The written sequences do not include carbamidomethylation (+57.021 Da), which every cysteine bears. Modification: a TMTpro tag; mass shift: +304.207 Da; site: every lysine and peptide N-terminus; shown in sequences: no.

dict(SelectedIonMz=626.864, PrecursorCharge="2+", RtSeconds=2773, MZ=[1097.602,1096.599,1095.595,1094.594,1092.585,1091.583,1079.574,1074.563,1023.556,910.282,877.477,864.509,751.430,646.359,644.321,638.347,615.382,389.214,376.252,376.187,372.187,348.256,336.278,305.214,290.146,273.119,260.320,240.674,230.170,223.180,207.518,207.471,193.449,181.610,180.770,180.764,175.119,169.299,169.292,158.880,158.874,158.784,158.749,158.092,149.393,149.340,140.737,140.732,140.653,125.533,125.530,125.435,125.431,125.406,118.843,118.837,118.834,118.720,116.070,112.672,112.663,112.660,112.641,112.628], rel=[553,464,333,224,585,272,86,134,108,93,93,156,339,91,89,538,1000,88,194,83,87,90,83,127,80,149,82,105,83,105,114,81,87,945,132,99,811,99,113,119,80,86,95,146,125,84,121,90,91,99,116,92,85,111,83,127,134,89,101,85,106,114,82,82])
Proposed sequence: AFDLIVDR
ID confidence: 99%
Also possible: none found
Modified residues: only the fixed ones
Explained intensity: 34%
Bond coverage: 6 of 7
Source protein: NADH dehydrogenase [ubiquinone] 1 beta subcomplex subunit 10 (NDUFB10, O96000)
Location: 30-37
Observed mass: 1251.713 Da
Order taken from the database: F2-D3
Fragment matches: 158.092 (y(1)-NH3); 175.119 (y(1)); 273.119 (y(2)-NH3); 290.146 (y(2)); 305.214 (tag ion); 348.256 (a(1)); 372.187 (y(3)-NH3); 376.187 (int FDL); 376.252 (b(1)); 389.214 (y(3)); 615.382 (y(5)); 638.347 (b(3)); 751.430 (b(4)); 864.509 (b(5)); 877.477 (y(7))

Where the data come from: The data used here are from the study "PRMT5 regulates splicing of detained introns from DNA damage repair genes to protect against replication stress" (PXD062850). The sample is from Homo sapiens. The study asks why Merkel cell carcinoma cells are sensitive to PRMT5 inhibition. Cells were treated with a PRMT5 inhibitor for 4, 8 or 12 days and profiled by multiplexed TMT proteomics, alongside CRISPR screening and transcriptome analysis of detained intron splicing. Sample conditions: material: Merkel cell carcinoma cells. Protease: trypsin. The fragmentation method was HCD, and the measurements were made on Orbitrap Eclipse.